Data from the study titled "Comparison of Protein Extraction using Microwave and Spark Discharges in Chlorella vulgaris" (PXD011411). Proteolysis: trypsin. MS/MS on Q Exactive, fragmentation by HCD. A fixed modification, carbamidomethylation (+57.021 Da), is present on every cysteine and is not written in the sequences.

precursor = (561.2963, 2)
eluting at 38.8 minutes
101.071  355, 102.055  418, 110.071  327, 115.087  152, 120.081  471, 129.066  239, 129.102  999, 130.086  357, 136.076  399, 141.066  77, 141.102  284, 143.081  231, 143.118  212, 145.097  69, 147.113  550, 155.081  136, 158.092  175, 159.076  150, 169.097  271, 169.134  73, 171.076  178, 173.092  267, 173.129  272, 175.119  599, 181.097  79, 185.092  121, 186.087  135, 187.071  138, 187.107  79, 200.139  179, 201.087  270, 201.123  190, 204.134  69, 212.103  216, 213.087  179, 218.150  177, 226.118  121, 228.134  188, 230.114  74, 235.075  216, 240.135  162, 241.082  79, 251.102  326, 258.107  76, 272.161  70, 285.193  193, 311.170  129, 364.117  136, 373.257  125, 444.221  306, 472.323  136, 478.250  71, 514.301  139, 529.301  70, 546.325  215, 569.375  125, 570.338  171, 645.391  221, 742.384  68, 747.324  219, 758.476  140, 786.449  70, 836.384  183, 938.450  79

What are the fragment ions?
129.10: y1-H2O+
147.11: y1+
102.06: Imm-E
130.09: y1-NH3+
101.07: Imm-Q
645.39: y6+
235.08: b2+
546.33: y5+
201.12: y2-NH3+
200.14: y2-H2O+
171.08: b2-CH4SO+
218.15: y2+
758.48: y7+
364.12: b3+
529.30: y5-NH3+

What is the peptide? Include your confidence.
- M(+15.99)SELVQTVAK (prob. 0.99)

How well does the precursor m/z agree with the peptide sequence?
The m/z should be 561.2972 in theory, so the error is -1.6 ppm.